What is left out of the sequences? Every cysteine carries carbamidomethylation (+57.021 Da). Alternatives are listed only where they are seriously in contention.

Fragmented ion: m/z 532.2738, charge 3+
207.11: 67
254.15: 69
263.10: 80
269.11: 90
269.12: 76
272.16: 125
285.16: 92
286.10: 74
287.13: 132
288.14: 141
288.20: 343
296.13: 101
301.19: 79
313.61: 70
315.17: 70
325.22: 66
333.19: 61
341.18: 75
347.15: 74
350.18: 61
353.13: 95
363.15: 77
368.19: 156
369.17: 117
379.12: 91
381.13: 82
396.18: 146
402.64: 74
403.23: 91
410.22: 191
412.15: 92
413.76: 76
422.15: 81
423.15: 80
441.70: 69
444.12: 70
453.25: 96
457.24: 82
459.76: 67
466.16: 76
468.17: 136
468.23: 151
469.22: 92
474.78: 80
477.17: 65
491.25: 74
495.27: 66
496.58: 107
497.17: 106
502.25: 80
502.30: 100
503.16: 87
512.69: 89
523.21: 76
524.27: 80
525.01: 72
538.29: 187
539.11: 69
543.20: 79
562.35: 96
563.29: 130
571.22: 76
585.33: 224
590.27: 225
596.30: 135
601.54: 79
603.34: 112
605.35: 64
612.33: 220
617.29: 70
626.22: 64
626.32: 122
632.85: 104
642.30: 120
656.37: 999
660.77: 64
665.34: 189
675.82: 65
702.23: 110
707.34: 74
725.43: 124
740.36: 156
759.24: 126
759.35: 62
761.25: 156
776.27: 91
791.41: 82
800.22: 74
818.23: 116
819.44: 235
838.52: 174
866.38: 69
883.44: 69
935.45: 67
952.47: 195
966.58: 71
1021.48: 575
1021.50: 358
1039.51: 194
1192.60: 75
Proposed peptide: ANTVAVSDYATVDLR (prob. 99%)
PTMs: none | Chemical formula: C68H111N19O25 | Error: -0.2 ppm | Intensity explained: 39% | Bond coverage: 8 of 14 | Organism: Caulobacter vibrioides | Cleavage: one end was not made by the enzyme | Order taken from the database: A1-T3, V4-A5, D8-A10, L14-R15
Explained peaks:
TVA-H2O internal: 254.15
b_3-H2O: 269.12
TVA internal: 272.16
b_3: 287.13
y_2: 288.20
NTV internal: 315.17
b_4-H2O: 368.19
b_4-NH3: 369.17
y_3: 403.23
y_7-H2O^2: 410.22
b_5: 457.24
y_8-NH3^2: 468.23
y_4: 502.30
b_6-H2O: 538.29
y_5-H2O: 585.33
y_11-H2O^2: 596.30
y_5: 603.34
b_7-NH3: 626.32
y_6-H2O: 656.37
b_8-H2O: 740.36
y_7-H2O: 819.44
y_8-NH3: 935.45
y_8: 952.47
y_9-H2O: 1021.50
y_9: 1039.51
b_12: 1192.60

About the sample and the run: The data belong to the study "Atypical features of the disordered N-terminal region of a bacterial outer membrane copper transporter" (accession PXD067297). Taxon: Caulobacter vibrioides NA1000. Experimental condition: strain: NA1000; medium: PYE. Digested with trypsin. These spectra were measured on timsTOF Pro.